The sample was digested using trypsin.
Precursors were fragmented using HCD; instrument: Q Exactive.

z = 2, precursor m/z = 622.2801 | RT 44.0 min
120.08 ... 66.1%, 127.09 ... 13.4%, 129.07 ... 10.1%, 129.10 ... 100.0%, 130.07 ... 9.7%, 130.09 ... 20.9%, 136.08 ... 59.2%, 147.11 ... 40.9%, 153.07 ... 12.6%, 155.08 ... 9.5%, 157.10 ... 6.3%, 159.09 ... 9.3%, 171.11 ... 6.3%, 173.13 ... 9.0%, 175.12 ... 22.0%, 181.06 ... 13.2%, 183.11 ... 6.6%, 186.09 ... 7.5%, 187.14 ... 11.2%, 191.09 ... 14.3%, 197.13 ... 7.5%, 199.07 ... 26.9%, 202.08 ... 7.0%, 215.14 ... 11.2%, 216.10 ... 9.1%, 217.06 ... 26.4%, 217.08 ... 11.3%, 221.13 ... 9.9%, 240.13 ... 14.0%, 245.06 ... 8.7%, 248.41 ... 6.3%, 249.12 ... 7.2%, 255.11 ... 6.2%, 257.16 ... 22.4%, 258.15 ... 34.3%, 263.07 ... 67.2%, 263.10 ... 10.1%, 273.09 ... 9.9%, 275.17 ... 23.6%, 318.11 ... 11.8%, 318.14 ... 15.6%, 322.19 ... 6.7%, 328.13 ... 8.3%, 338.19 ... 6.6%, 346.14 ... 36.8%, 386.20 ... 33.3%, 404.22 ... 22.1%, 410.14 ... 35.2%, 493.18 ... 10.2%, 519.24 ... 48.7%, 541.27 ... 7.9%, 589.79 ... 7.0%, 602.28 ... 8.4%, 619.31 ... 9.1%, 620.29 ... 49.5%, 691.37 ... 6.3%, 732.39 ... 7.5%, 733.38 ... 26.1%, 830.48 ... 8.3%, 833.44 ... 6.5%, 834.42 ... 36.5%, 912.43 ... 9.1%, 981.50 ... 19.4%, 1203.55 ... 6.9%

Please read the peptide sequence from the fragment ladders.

With a charge of 2+, the precursor at m/z 622.2801 amounts to 1242.546 Da as a neutral molecule.

Take water plus a proton (19.018) as the start and read the y series from the C-terminus:
y1 147.11: +128.09 = K
y2 275.17: +128.06 = Q
y3 404.22: +129.05 = E
y4 519.24: +115.02 = maybe D
y5 620.29: +101.05 = T
y6 733.38: +113.09 = L/I
y7 834.42: +101.04 = T
y8 981.50: +147.08 = F
What is left from the last y ion to MH+: 262.05 = a gap, perhaps D + M(+15.99)

For the b series, read from the N-terminus and start from a proton (1.007):
b2 263.07: +262.06 = a gap, perhaps D + M(+15.99), or M + M
b3 410.14: +147.07 = F

Reading, N- to C-terminus: (262.06 Da)FTLT(115.02 Da)EQK (unresolved stretches are given as masses). Each L may be isoleucine.

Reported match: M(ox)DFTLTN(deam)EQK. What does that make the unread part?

262.06 = M(ox)D (calculated 262.062)
115.02 = N(deam) (calculated 115.027)
The whole peptide comes to 1242.544 Da, against 1242.546 measured.

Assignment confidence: high
Assigned peaks: imm. F = 120.08 | y1-H2O = 129.10 | y1-NH3 = 130.09 | y1 = 147.11 | internal-TL-CO = 187.14 | internal-TL-H2O = 197.13 | b2-CH4SO = 199.07 | internal-TL = 215.14 | internal-TN(deam) = 217.08 | internal-FT-CO = 221.13 | b2-H2O = 245.06 | internal-FT = 249.12 | y2-H2O = 257.16 | y2-NH3 = 258.15 | b2 = 263.07 | y2 = 275.17 | b3-CH4SO = 346.14 | y3-H2O = 386.20 | y3 = 404.22 | b3 = 410.14 | b4-H2O = 493.18 | y4 = 519.24 | y5-H2O = 602.28 | y5 = 620.29 | y6 = 733.38 | y7 = 834.42 | y8 = 981.50